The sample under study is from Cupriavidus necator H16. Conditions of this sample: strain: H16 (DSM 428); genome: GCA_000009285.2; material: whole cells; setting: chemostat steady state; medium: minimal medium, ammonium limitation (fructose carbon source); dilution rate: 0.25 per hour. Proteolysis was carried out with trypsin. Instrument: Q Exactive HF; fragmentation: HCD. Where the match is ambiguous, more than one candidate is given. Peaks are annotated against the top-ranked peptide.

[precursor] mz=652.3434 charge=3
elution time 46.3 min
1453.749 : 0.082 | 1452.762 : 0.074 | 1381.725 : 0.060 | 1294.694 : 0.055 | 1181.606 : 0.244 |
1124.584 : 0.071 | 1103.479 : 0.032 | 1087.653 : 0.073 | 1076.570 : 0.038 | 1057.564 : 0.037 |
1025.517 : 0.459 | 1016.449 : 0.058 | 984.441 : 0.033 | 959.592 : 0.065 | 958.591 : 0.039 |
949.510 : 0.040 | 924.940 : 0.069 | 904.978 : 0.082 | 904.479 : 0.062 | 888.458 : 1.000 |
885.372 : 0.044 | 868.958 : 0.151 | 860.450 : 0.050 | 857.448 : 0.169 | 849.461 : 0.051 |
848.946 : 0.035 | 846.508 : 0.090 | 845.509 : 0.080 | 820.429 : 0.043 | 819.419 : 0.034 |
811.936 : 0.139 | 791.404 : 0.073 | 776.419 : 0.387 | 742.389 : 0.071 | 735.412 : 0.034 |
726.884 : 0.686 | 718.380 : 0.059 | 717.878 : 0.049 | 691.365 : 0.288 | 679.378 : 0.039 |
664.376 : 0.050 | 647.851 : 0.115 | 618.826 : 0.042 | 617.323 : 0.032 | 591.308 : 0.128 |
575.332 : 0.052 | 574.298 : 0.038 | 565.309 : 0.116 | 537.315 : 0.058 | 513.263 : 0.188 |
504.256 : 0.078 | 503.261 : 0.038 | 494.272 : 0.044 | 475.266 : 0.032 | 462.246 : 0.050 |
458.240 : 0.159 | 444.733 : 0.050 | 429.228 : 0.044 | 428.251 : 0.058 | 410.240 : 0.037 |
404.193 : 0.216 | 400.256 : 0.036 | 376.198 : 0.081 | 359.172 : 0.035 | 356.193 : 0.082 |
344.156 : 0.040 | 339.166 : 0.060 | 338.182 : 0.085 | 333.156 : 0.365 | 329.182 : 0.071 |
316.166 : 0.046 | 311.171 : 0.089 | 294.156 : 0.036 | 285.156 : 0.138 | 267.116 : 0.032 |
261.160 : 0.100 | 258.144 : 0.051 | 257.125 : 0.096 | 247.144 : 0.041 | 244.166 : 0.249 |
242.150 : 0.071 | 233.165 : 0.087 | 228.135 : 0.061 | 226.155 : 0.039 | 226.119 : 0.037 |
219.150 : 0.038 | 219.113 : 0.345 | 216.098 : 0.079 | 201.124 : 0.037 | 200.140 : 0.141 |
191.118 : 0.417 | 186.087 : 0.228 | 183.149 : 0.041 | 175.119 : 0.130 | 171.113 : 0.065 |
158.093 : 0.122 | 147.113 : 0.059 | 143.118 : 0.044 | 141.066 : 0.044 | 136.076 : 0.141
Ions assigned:
888.458  y7
726.884  y13²⁺
1025.517  y8
191.118  a2
776.419  y14²⁺
333.156  b3
219.113  b2
691.365  y12²⁺
1181.606  y10
186.087  int(AN)
404.193  b4
513.263  y8²⁺
868.958  y16²⁺
811.936  y15²⁺
285.156  int(NAV)
175.119  y1
591.308  y10²⁺
158.093  y1-NH3
647.851  y11²⁺
257.125  int(ANA)
356.193  int(ANAV)
904.978  y17²⁺ M+1
376.198  a4
504.256  y8-H2O²⁺
1452.762  y13
791.404  y6
329.182  int(AVAS)
242.150  int(AVA)
1124.584  y9
171.113  int(AV)
904.479  y17²⁺
1381.725  y12
718.380  y13-H2O²⁺ M+1
1294.694  y11
575.332  y4
258.144  int(VAS)
444.733  y7²⁺
462.246  y3
860.450  y16-NH3²⁺
717.878  y13-H2O²⁺
143.118  int(AV-CO)
574.298  b6
503.261  b5
201.124  int(SL)
294.156  int(GVH)
475.266  a5
617.323  b13-H2O²⁺
Interpretation: FANAVASLGVHPSEITWR (99%)
PTMs: none | Molecular formula: C89H135N25O25 | Bond coverage: 15 of 17 | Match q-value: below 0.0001 | Source protein: L-threonine aldolase (ltaA, Q0K830) | Location: 175-192